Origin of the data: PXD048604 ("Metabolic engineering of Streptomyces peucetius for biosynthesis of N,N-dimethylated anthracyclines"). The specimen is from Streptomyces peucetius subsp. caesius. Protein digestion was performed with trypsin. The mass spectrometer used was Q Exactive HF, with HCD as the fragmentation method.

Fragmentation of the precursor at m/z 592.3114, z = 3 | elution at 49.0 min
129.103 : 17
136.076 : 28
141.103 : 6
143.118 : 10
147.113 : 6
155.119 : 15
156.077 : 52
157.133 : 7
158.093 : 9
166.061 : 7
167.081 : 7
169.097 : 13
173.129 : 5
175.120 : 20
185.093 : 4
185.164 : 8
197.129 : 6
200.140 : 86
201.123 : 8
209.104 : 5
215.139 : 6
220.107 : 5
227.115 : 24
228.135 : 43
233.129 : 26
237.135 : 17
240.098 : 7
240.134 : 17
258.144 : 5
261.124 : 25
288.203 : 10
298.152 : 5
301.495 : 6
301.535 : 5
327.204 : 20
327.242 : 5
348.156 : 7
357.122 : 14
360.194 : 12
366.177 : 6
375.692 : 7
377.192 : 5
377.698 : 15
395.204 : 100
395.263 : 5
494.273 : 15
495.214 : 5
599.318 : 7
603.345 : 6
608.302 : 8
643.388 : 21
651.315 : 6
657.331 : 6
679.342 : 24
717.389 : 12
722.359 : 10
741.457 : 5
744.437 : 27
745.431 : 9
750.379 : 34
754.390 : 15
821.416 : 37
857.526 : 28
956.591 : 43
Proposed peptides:
- VHEELAAALSPYVPAAH - high, 99%
Modifications: none
Formula: C81H123N21O24
Calculated mass: 1773.9050 Da
Mass error: +4.2 ppm
Intensity explained: 46%
Bonds covered: 14 of 16
From protein: GTPase HflX (hflX, A0ABY6ID03)
Residues: 480-496
Species: Streptomyces peucetius
Stretches of unproven order: V1-H2, L9-S10
Labelled peaks:
129.103 : 17 unknown
136.076 : 28 imm Y
141.103 : 6 unknown
143.118 : 10 unknown
147.113 : 6 unknown
155.119 : 15 unknown
156.077 : 52 y_1
157.133 : 7 unknown
158.093 : 9 unknown
166.061 : 7 unknown
167.081 : 7 unknown
169.097 : 13 unknown
173.129 : 5 unknown
175.120 : 20 unknown
185.093 : 4 unknown
185.164 : 8 unknown
197.129 : 6 unknown
200.140 : 86 unknown
201.123 : 8 unknown
209.104 : 5 y_2-H2O
215.139 : 6 unknown
220.107 : 5 unknown
227.115 : 24 y_2
228.135 : 43 unknown
233.129 : 26 unknown
237.135 : 17 b_2
240.098 : 7 unknown
240.134 : 17 PAA internal
258.144 : 5 unknown
261.124 : 25 unknown
288.203 : 10 unknown
298.152 : 5 y_3
301.495 : 6 unknown
301.535 : 5 unknown
327.204 : 20 LAAA internal
327.242 : 5 unknown
348.156 : 7 SPY internal
357.122 : 14 unknown
360.194 : 12 PYV internal
366.177 : 6 b_3
375.692 : 7 b_7++
377.192 : 5 y_4-H2O
377.698 : 15 y_7++
395.204 : 100 y_4
395.263 : 5 unknown
494.273 : 15 y_5
495.214 : 5 b_4
599.318 : 7 PYVPAA internal
603.345 : 6 unknown
608.302 : 8 b_5
643.388 : 21 unknown
651.315 : 6 unknown
657.331 : 6 y_6
679.342 : 24 b_6
717.389 : 12 unknown
722.359 : 10 unknown
741.457 : 5 unknown
744.437 : 27 unknown
745.431 : 9 unknown
750.379 : 34 b_7
754.390 : 15 y_7
821.416 : 37 b_8
857.526 : 28 unknown
956.591 : 43 unknown